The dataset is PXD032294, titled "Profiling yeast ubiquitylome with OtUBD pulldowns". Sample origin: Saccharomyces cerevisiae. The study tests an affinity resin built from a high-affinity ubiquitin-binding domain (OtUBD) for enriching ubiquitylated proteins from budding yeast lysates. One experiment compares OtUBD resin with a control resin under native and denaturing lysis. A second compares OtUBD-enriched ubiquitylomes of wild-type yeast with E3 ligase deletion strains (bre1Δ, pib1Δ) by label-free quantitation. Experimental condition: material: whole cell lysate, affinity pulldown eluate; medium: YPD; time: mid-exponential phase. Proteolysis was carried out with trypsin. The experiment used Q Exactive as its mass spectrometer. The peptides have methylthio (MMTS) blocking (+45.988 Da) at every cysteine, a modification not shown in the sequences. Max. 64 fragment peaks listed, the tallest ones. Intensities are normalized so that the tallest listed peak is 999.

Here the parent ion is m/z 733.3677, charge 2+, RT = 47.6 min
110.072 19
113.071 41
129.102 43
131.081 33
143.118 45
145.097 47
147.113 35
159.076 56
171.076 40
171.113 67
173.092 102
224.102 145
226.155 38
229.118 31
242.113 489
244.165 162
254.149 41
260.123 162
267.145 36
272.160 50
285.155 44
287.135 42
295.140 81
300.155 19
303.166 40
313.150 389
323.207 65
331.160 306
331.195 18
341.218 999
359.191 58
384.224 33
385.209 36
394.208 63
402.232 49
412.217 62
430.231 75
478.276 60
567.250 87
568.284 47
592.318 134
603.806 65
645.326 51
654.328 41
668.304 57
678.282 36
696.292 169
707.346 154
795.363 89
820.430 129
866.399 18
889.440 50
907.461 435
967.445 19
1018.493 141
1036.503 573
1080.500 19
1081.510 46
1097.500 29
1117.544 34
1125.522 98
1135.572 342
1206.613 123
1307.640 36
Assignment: ASTAVESLDNHPPK (almost certain)
Elemental formula: C62H100N18O23 | Theoretical neutral mass: 1464.7209 Da | Mass error: -0.0 ppm | Matched intensity: 82% | Protein match: Inorganic phosphate transporter PHO84 (PHO84, P25297) | Position in protein: 315-328 | Protein's organism: Saccharomyces cerevisiae
What each peak is: 341.22 = y(3), 1036.50 = y(9), 242.11 = b(3)-H2O, 907.46 = y(8), 313.15 = b(4)-H2O, 1135.57 = y(10), 331.16 = b(4), 244.17 = y(2), 260.12 = b(3), 707.35 = y(6), 1018.49 = y(9)-H2O, 592.32 = y(5), 820.43 = y(7), 1206.61 = y(11), 173.09 = TA internal, 1125.52 = b(11), 430.23 = b(5), 171.11 = AV internal, 603.81 = y(11)++, 323.21 = y(3)-H2O, 412.22 = b(5)-H2O, 478.28 = y(4), 359.19 = STAV internal, 159.08 = b(2), 645.33 = y(12)-H2O++, 272.16 = TAV internal, 402.23 = a(5), 568.28 = y(10)++, 145.10 = TA-CO internal, 143.12 = AV-CO internal, 129.10 = y(1)-H2O, 654.33 = y(12)++, 254.15 = TAV-H2O internal, 303.17 = a(4), 226.16 = y(2)-H2O, 147.11 = y(1), 131.08 = a(2), 229.12 = VE internal, 300.16 = AVE internal, 110.07 = imm(H)